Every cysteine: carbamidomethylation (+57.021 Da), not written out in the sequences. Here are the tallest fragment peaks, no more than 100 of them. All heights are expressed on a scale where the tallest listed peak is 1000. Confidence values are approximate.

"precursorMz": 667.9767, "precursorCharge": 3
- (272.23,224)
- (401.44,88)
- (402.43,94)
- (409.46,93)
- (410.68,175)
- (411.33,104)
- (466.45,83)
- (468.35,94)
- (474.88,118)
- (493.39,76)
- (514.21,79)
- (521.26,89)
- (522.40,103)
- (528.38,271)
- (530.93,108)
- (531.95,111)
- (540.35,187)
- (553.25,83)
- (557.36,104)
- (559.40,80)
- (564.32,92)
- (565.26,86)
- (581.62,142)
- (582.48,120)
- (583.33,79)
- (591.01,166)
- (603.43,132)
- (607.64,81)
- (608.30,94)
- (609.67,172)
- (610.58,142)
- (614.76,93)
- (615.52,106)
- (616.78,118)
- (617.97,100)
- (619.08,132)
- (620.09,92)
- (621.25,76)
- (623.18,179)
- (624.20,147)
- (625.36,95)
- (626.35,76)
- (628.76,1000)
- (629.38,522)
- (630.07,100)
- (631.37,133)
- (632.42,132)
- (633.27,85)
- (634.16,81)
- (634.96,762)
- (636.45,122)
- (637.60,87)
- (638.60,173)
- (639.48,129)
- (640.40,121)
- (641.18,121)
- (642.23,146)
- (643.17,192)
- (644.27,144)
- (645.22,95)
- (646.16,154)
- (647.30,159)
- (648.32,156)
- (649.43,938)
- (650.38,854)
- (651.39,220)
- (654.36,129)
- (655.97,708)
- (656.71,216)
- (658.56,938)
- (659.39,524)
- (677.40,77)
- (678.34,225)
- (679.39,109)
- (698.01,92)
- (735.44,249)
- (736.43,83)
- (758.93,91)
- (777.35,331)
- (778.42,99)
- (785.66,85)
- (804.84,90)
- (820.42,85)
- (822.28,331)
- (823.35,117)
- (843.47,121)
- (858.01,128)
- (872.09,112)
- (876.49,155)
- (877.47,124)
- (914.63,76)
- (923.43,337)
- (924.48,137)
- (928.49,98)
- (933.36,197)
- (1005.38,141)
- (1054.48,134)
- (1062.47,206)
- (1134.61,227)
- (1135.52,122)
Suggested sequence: HLKDNPDQMTSSSEDGIK
Certainty: secure, 99%
Elemental formula: C81H132N24O33S | Mass error: -1.3 ppm | Explained intensity: 20% | Cleavages seen: 11 of 17
Assignments:
| m/z | ion |
|---|---|
| 649.43 | y12++ |
| 923.43 | y9+ |
| 822.28 | y8+ |
| 735.44 | y7+ |
| 540.35 | b9++ |
| 591.01 | b10++ |
| 876.49 | y16++ |
| 924.48 | y9+ iso1 |
| 1054.48 | y10+ |
| 843.47 | b15++ |
| 474.88 | b8++ |
| 823.35 | y8+ iso1 |
| 872.09 | b16++ |
| 928.49 | b17++ |
| 608.30 | b5+ |
| 698.01 | y13++ |
| 820.42 | b7+ |
| 736.43 | y7+ iso1 |
| 677.40 | a6+ |

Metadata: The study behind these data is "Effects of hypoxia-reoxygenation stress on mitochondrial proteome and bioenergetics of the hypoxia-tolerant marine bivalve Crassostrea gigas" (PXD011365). Source species: Magallana gigas. Conditions of this sample: material: gill mitochondria; extract: phosphoprotein-enriched mitochondrial proteins. The digesting enzyme was trypsin. Fragment masses are of low resolution, good to about 0.5 m/z.